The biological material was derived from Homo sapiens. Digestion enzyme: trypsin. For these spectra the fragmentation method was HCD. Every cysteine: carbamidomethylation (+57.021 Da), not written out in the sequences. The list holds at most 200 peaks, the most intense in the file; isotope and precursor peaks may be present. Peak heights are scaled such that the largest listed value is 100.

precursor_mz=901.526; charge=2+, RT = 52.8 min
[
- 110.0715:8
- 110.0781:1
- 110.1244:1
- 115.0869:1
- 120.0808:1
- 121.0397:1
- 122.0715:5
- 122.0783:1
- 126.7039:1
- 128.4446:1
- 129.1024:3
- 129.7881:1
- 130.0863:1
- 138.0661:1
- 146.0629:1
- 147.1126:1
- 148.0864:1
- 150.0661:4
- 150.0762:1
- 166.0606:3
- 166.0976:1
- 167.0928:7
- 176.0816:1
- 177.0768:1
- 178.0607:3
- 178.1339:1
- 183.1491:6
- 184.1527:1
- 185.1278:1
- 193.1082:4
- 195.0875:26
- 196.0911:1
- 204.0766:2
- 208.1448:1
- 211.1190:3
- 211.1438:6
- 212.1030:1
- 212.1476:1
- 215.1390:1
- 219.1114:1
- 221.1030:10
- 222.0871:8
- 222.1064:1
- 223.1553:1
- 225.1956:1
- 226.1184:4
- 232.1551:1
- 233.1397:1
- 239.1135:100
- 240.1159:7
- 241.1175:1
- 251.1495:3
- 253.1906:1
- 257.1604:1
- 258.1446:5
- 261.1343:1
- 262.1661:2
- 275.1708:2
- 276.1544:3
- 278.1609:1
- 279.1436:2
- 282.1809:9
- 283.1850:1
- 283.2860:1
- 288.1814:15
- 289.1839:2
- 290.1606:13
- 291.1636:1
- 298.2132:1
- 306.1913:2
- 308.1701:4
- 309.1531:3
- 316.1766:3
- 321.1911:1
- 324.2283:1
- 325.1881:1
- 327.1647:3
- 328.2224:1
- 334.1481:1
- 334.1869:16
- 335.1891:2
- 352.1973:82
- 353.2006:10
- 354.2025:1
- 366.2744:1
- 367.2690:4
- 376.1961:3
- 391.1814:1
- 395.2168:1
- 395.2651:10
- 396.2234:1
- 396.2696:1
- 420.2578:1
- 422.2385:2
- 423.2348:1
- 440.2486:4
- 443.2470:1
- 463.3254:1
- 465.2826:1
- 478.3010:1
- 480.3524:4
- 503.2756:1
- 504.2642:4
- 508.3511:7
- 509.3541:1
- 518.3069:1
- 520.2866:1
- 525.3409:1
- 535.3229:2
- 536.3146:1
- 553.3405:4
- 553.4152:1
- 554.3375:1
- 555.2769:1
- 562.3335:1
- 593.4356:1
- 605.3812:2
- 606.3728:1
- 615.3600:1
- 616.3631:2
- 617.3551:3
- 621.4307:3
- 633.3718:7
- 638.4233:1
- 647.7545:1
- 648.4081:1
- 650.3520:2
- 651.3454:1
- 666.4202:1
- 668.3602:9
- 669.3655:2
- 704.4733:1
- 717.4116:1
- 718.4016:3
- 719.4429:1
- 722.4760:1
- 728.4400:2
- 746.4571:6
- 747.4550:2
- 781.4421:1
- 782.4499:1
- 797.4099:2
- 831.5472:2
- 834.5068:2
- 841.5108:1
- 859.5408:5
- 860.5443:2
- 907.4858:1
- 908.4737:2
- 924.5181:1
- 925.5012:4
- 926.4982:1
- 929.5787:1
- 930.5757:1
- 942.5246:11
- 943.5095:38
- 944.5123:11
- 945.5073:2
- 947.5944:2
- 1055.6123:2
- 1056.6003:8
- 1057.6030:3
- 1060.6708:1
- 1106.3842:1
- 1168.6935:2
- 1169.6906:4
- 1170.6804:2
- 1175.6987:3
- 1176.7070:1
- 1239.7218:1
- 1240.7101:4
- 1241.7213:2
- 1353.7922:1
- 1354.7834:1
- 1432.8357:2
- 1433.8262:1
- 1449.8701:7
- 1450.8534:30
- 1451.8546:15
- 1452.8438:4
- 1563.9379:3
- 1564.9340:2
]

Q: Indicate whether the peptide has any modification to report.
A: Yes (deamidation on Q15).

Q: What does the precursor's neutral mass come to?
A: M = (m/z − 1.00728) × 2 = 1801.037 Da.

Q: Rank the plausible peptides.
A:
#1 THLPLALLPQTLLDQ(+0.98)K - 99%

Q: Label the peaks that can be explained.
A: 147.1126 y1 | 276.1544 y2 | 391.1814 y3 | 504.2642 y4 | 617.3551 y5 | 718.4016 y6 | 943.5095 y8 | 1056.6003 y9 | 1169.6906 y10 | 1240.7101 y11 | 1353.7922 y12 | 1450.8534 y13 | 1563.9379 y14 | 239.1135 b2 | 352.1973 b3 | 562.3335 b5 | 633.3718 b6 | 746.4571 b7 | 859.5408 b8 | 129.1024 y1-H2O | 130.0863 y1-NH3 | 258.1446 y2-H2O | 925.5012 y8-H2O | 520.2866 y9-NH3^2 | 1432.8357 y13-H2O | 717.4116 y13-NH3^2 | 221.1030 b2-H2O | 334.1869 b3-H2O | 615.3600 b6-H2O | 728.4400 b7-H2O | 1168.6935 b11-NH3 | 211.1190 a2 | 605.3812 a6 | 831.5472 a8 | 183.1491 internal LP-CO | 185.1278 internal LA | 211.1438 internal LP | 215.1390 internal TL | 223.1553 internal HL-CO | 226.1184 internal PQ | 251.1495 internal HL | 282.1809 internal PLA | 298.2132 internal LAL | 309.1531 internal PQT-H2O | 324.2283 internal LPL | 327.1647 internal PQT | 328.2224 internal TLL | 395.2651 internal LPLA | 440.2486 internal LPQT | 443.2470 internal TLLD | 508.3511 internal PLALL | 668.3602 internal PQTLLD | 110.0715 imm. H | 184.1527 internal LP-CO 13C | 212.1476 internal LP 13C | 222.1064 b2-H2O 13C | 240.1159 b2 13C | 241.1175 b2 13C2 | 283.1850 internal PLA 13C | 335.1891 b3-H2O 13C | 353.2006 b3 13C | 354.2025 b3 13C2 | 396.2696 internal LPLA 13C | 509.3541 internal PLALL 13C | 669.3655 internal PQTLLD 13C | 747.4550 b7 13C | 860.5443 b8 13C | 926.4982 y8-H2O 13C | 944.5123 y8 13C | 945.5073 y8 13C2 | 1057.6030 y9 13C | 1241.7213 y11 13C | 1451.8546 y13 13C | 1564.9340 y14 13C

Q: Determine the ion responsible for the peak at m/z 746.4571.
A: The peak at m/z 746.4571 is the ion b7, which here means the first 7 residues (THLPLAL), charge 1+.